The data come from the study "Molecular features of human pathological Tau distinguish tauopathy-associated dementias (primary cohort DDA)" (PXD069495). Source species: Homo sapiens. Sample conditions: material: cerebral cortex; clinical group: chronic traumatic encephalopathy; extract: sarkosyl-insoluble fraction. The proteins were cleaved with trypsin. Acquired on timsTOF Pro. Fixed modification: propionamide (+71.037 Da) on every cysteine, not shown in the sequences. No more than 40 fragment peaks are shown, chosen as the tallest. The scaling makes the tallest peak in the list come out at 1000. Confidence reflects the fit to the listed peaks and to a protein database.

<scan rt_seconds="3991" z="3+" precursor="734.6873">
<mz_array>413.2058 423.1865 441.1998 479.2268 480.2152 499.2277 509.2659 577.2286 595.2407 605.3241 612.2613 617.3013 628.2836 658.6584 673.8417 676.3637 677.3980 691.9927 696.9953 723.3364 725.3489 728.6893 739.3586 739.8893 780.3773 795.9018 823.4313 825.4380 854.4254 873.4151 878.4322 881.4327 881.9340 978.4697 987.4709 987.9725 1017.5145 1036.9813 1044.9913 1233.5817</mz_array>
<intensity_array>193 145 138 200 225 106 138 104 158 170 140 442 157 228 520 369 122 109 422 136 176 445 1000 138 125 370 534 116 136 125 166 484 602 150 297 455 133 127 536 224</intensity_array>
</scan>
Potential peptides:
1. LDET(-h2o)GNLMISEGHFASETIR, 55%
2. LDE(-h2o)TGNLMISEGHFASETIR, 25%
3. LD(-h2o)ETGNLMISEGHFASETIR, 10%
Protein match: Spectrin alpha chain, non-erythrocytic 1 (SPTAN1, Q13813)
Protein positions: 102-121
Neutral mass: 2201.040 Da
Assigned peaks under the best match: y5 605.3241 | y6 676.3637 | y7 823.4313 | y9 1017.5145 | y9^2 509.2659 | y11 1233.5817 | y11^2 617.3013 | y12^2 673.8417 | y13^2 739.3586 | y14^2 795.9018 | y16^2 881.4327 | y18^2 987.4709 | y19^2 1044.9913 | y19^3 696.9953 | b4 441.1998 | b6 612.2613 | b7 725.3489 | y18-18^2 978.4697 | b4-18 423.1865 | b5-18 480.2152 | b6-17 595.2407 | a4 413.2058 | precursor-18^3 728.6893 | y16^2 13C 881.9340 | y18^2 13C 987.9725